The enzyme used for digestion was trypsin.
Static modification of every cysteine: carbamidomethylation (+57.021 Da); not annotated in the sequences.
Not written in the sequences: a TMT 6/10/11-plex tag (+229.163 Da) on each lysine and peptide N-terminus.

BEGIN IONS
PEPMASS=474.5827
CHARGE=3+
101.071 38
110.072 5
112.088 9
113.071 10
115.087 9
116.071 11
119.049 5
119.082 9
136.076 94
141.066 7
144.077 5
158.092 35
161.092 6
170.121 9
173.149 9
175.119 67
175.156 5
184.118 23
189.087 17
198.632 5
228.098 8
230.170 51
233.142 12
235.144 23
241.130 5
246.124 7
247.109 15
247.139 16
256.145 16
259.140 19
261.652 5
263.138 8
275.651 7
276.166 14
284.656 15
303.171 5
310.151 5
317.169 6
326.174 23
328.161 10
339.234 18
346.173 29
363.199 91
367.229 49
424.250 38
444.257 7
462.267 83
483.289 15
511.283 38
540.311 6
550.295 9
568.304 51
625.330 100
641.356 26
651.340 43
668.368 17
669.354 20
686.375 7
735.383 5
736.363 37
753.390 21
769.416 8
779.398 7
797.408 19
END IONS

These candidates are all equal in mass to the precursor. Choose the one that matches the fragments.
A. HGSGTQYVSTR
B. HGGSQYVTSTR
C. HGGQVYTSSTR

Candidate A, HGSGTQYVSTR. Matched ions (b and y): 15 for A, 8 for B and 6 for C.

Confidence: 99%
Assigned peaks: y1 175.119, y2 276.166, y3 363.199, y4 462.267, y5 625.330, y6 753.390, b1 367.229, b1 2+ 184.118, b2 424.250, b3 511.283, b3 2+ 256.145, b4 568.304, b4 2+ 284.656, b5 669.354, b6 797.408, y1-NH3 158.092, y2-NH3 259.140, y3-NH3 346.173, y4-H2O 444.257, y6-H2O 735.383, y6-NH3 736.363, b3-H2O 2+ 247.139, b4-H2O 550.295, b4-H2O 2+ 275.651, b5-H2O 651.340, b5-H2O 2+ 326.174, b6-H2O 779.398, a1 339.234, a3 483.289, a4 540.311, a5 641.356, a6 769.416, int. ST-CO 161.092, int. ST 189.087, int. YV-CO 235.144, int. YV 263.138, imm. Q 101.071, imm. H 110.072, imm. R-NH3 112.088, imm. Y 136.076, whole tag 230.170